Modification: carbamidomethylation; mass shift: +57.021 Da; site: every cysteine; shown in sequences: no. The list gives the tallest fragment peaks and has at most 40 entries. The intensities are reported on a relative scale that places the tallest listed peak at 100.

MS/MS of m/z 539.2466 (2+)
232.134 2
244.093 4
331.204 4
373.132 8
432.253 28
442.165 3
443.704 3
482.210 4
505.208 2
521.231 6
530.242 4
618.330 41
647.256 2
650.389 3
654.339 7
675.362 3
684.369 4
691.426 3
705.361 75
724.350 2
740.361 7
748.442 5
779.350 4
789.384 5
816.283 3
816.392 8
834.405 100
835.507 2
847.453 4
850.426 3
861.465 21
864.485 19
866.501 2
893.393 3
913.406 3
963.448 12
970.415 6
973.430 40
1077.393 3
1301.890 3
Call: NEESWTVGR
Confidence in the match: near certain
Mods: none | Elemental formula: C45H68N14O17 | Calculated mass: 1076.4887 Da | Precursor mass error: -9.3 ppm | Intensity explained: 62% | Bond coverage: 6 of 8 | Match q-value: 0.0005 | Protein: PPM-type phosphatase domain-containing protein (PDIGIT_LOCUS11490, A0A9W4XXS0) | Stretches of unproven order: V7-R9
Labelled peaks: y(7) = 834.405, y(6) = 705.361, y(5) = 618.330, y(4) = 432.253, y(8) = 963.448, b(3) = 373.132, y(7)-H2O = 816.392, y(3) = 331.204, b(2) = 244.093, prec-H2O^2 = 530.242

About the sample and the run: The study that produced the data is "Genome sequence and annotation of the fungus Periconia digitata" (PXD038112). Source organism: Periconia digitata. Sample conditions: strain: Y3 (CNCM I-4278); material: mycelium. For digestion, trypsin was used. For these measurements the instrument was timsTOF Pro.